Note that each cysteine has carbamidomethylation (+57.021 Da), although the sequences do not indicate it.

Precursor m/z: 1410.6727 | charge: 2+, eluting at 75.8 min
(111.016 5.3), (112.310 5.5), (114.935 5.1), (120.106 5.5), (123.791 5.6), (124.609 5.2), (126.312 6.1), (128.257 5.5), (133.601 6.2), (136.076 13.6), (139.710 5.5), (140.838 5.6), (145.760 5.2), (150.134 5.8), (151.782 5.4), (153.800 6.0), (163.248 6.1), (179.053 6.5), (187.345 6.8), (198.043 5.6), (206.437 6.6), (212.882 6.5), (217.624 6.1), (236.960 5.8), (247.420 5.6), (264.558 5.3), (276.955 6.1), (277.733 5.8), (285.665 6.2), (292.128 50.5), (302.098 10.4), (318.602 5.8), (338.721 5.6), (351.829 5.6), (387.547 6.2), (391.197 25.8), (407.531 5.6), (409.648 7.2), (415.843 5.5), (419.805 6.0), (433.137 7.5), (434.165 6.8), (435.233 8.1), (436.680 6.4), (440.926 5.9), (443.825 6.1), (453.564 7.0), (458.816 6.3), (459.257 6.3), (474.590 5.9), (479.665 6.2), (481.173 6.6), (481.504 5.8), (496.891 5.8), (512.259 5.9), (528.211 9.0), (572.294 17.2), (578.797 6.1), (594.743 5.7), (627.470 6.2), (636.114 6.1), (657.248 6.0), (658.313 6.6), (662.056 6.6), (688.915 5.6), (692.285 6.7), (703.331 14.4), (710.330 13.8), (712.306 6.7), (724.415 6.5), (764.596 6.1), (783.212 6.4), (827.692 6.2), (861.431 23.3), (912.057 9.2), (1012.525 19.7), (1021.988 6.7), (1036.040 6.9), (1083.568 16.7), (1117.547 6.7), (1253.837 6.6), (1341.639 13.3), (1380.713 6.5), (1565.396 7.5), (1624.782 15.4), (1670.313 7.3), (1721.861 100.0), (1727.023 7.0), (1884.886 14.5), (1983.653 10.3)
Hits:
#1 YQVLDGEMYPPSVEEAPVLMHYPR (prob. 0.90)
Precursor error: +0.3 ppm | Cleavages seen: 9 of 23 | Protein's organism: Homo sapiens | Residues whose order the peaks leave open: Y1-Q2, L4-Y9, P10-V13, P17-L19, Y22-R24
Matched peaks: 435.233: y3; 572.294: y4; 703.331: y5; 1012.525: y8; 1083.568: y9; 1341.639: y11; 1721.861: y15; 861.431: y15^2+; 292.128: b2; 391.197: b3; 658.313: b6-H2O; 302.098: DGE internal; 433.137: DGEM internal; 481.173: GEMY internal; 136.076: immonium Y

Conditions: Biological source: Homo sapiens. Digested with trypsin. The spectra were recorded with HCD fragmentation.